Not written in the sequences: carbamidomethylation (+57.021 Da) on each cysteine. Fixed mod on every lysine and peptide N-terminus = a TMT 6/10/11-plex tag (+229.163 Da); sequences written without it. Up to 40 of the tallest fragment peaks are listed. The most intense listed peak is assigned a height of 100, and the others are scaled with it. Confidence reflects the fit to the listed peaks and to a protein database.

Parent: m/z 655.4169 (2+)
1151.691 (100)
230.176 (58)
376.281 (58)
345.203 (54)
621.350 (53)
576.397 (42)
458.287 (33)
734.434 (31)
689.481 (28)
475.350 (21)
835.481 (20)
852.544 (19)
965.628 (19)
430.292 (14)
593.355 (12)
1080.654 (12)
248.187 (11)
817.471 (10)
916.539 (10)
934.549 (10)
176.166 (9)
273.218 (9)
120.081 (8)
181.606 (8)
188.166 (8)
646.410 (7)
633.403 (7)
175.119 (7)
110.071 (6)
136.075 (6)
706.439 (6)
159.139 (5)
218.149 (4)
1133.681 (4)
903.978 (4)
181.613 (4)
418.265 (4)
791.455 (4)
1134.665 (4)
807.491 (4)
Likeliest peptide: DLYITVK
Certainty: 99%
Other candidates: none in contention
Formula: C56[13C]8H106N10[15N]2O16; Calculated mass: 1308.8059 Da; Precursor mass error: +10.2 ppm; Share of listed intensity explained: 63%; Peptide ends: one end was not made by the enzyme
Identified fragments: 376.281 (y(1)+); 475.350 (y(2)+); 576.397 (y(3)+); 689.481 (y(4)+); 852.544 (y(5)+); 965.628 (y(6)+); 345.203 (b(1)+); 458.287 (b(2)+); 621.350 (b(3)+); 734.434 (b(4)+); 835.481 (b(5)+); 934.549 (b(6)+); 418.265 (y(5)-NH3++); 817.471 (b(5)-H2O+); 916.539 (b(6)-H2O+); 430.292 (a(2)+); 593.355 (a(3)+); 706.439 (a(4)+); 807.491 (a(5)+); 646.410 (prec-H2O++); 136.075 (imm(Y))

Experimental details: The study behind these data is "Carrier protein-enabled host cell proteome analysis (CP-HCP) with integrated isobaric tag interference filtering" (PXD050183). Taxon: Escherichia coli. Experimental condition: strain: DH5-alpha; material: cell lysate digest; medium: LB broth. Protease used: trypsin. Acquired on Orbitrap Fusion with HCD.